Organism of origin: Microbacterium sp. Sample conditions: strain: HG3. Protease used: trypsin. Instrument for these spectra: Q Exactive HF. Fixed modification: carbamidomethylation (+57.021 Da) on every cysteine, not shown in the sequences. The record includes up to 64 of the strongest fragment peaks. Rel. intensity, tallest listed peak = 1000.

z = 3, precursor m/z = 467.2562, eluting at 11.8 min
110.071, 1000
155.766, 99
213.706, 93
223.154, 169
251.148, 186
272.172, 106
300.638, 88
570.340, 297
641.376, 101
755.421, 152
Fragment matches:
ion	m/z
y2	272.172
y6	570.340
y7	641.376
y8	755.421
b2	251.148
a2	223.154
Imm-H	110.071
Candidates, best first:
  HLLGSHNAGAGIPR 90%
Mods: none
Chemical formula: C60H98N22O17
Intensity explained: 88%
Bonds covered: 5 of 13
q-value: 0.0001
Precursor neutral mass: 1398.747 Da